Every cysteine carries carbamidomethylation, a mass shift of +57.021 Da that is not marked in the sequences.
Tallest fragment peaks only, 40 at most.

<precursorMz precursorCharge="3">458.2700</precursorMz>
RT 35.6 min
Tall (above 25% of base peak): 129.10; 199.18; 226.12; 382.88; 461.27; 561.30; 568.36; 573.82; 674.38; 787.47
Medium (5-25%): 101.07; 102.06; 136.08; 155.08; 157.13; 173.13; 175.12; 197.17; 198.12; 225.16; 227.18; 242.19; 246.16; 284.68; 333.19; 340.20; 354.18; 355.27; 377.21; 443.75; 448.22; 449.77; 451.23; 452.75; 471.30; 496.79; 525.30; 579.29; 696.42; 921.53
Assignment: LLPGAPQQPPKAR, 90%
Intensity explained: 58%; Bonds covered: 9 of 12; Protein: Synaptojanin-2 (SYNJ2, O15056); Location: 1144-1156; Taxon: Homo sapiens; Observed mass: 1371.788 Da; Order not shown by the fragments: P6-Q7, P10-K11
Peak labels:
immonium Q	101.07
y1	175.12
a2	199.18
int. PGA	226.12
b2	227.18
y2	246.16
y5²⁺	284.68
y6-NH3²⁺	340.20
int. PQQ	354.18
y11³⁺	382.88
int. PQQP	451.23
y8-NH3²⁺	452.75
y8²⁺	461.27
y4	471.30
y9²⁺	496.79
y10²⁺	525.30
y5	568.36
y11²⁺	573.82
int. PGAPQQ	579.29
y6	696.42
y8	921.53

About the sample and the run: The origin of the sample is Homo sapiens. The study develops serial RNA interactome capture (serIC), repeated oligo-dT purification of UV-crosslinked poly(A) RNA-protein complexes, and applies it to nuclei of proliferating K562 cells to define the nuclear RNA-binding proteome. UV-crosslinked samples are compared with non-crosslinked controls across several replicate experiments. Whole proteomes of nuclear and cytoplasmic fractions are also measured for protein abundance. The proteins underwent trypsin digestion. Note that fragmentation was by HCD.